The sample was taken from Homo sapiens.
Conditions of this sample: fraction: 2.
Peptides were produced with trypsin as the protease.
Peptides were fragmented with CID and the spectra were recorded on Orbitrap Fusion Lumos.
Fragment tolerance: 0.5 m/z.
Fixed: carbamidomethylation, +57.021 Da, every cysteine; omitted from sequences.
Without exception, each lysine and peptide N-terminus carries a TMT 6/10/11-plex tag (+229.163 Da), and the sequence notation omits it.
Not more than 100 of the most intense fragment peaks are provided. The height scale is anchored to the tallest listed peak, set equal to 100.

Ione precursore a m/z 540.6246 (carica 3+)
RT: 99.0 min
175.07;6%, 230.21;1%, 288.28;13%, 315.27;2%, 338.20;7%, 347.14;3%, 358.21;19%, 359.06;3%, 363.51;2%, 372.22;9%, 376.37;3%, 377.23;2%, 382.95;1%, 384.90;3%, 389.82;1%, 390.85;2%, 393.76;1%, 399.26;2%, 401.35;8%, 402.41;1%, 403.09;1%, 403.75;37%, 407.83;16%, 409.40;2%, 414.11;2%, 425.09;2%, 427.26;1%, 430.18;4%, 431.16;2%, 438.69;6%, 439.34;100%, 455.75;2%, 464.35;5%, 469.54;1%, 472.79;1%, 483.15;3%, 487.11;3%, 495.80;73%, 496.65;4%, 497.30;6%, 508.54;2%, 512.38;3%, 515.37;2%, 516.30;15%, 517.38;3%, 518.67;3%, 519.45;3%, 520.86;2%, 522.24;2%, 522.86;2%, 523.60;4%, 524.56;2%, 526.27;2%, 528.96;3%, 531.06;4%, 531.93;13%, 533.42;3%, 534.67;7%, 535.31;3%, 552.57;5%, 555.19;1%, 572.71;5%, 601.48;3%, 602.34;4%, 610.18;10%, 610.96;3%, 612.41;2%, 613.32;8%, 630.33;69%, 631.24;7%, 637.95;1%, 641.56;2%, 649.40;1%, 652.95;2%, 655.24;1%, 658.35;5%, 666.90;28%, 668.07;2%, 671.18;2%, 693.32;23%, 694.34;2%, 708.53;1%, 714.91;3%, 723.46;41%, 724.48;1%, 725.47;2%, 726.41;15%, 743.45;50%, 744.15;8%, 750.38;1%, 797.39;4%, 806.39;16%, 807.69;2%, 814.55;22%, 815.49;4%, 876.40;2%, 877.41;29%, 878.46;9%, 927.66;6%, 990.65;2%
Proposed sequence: ESSCLALNDLLR - 99%
Theoretical neutral mass: 1618.8551 Da
Precursor mass error: -2.0 ppm
Cleavages seen: 9 of 11
Measured neutral mass: 1618.852 Da
Assignments: y1 +R (175.07) | y2 +L (288.28) | y3 +L (401.35) | y4 +D (516.30) | y5 +N (630.33) | y6 +L (743.45) | y6++ (372.22) | y7 +A (814.55) | y7++ (407.83) | y8 +L (927.66) | y8++ (464.35) | b3 +ESS (533.42) | b4 +C (693.32) | b5 +L (806.39) | b5++ (403.75) | b6 +A (877.41) | b6++ (439.34) | b7++ +L (495.80) | b9++ +ND (610.18) | b10++ +L (666.90) | b11++ +L (723.46) | y5-NH3 (613.32) | y6-NH3 (726.41) | y3 iso1 (402.41) | y4 iso1 (517.38) | y5 iso1 (631.24) | b4 iso1 (694.34) | y7 iso1 (815.49) | b6 iso1 (878.46)